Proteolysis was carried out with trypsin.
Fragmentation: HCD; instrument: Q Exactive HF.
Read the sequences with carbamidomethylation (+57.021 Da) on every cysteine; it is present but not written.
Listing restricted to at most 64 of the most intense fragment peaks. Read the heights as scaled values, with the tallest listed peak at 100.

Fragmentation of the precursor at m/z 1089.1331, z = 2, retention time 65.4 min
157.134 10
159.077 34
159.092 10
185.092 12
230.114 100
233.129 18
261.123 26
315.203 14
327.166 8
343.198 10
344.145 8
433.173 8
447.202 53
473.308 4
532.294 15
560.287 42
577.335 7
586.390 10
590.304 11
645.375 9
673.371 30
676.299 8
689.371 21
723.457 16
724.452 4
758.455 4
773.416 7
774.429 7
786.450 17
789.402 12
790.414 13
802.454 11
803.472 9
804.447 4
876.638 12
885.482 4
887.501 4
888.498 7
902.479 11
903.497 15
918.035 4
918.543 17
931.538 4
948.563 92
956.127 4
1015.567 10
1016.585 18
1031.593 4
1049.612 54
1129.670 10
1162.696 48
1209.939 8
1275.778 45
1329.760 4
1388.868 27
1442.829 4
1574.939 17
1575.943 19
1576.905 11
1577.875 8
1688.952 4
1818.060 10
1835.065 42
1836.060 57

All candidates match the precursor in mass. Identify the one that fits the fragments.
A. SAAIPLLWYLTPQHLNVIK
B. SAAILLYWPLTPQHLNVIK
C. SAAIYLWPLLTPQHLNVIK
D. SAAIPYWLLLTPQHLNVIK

The answer is D. Count of matched b and y ions: 12 for A, 12 for B, 14 for C and 17 for D.

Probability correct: 0.99
Fragment assignments:
b3 230.11
y8 948.56
y15 M+1 1836.06
y9 1049.61
internal PYW 447.20
y10 1162.70
y11 1275.78
internal IPYW 560.29
y15 1835.07
b2 159.08
internal PYWLL 673.37
y12 1388.87
internal PY 261.12
internal PQHLNV 689.37
y13 M+1 1575.94
internal PY-CO 233.13
y13 1574.94
y6 723.46
a4 315.20
b7 789.40
b8 902.48
internal PQHLN 590.30
y5 586.39
immonium W 159.09
b9 1015.57
b4 343.20
internal TPQ 327.17
y9-H2O 1031.59
y15^2 918.04
y8-NH3 931.54
y4 473.31